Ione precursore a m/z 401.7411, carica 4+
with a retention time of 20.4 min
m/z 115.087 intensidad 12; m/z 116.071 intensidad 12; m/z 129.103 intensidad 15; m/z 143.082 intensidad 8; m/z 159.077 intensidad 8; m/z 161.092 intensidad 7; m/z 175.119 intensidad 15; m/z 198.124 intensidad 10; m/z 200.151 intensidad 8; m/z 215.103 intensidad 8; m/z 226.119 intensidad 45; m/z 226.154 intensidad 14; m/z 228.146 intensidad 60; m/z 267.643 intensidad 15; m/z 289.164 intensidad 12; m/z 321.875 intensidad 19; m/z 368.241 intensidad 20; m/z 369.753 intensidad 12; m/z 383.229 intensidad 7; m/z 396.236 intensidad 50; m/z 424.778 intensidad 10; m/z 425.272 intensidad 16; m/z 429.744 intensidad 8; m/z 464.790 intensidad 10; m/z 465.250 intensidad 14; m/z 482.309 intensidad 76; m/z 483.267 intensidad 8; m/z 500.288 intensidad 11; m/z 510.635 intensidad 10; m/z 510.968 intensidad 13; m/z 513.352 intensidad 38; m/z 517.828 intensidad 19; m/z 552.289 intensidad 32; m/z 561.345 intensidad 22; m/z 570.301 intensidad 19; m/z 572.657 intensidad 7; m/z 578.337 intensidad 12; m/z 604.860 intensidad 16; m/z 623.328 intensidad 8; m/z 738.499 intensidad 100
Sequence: RAPASSAPQPKPLKR (99%)
Mods: none; Chemical formula: C70H122N24O19; Calculated monoisotopic mass: 1602.9318 Da; Protein match: Leucine-rich repeat-containing protein 41 (LRRC41, Q15345); Position in protein: 376-390; Species: Homo sapiens; Order taken from the database: R1-A2, P3-A4, P8-Q9, P10-K11, P12-K14
Fragment annotation:
175.119  y1+ +R
513.352  y4+ +PLK
738.499  y6+ +PK
369.753  y6++
482.309  y8++ +PQ
321.875  y8+++
517.828  y9++ +A
561.345  y10++ +S
604.860  y11++ +S
228.146  b2+ +RA
396.236  b4+ +PA
483.267  b5+ +S
570.301  b6+ +S
425.272  y7-NH3++
552.289  b6-H2O+
623.328  b7-H2O+
200.151  a2+
368.241  a4+
159.077  internal AS
198.124  internal PQ-CO
226.119  internal PQ
226.154  internal PK

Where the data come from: This sample is of Homo sapiens origin. The peptides result from digestion with trypsin. Fragmentation: HCD.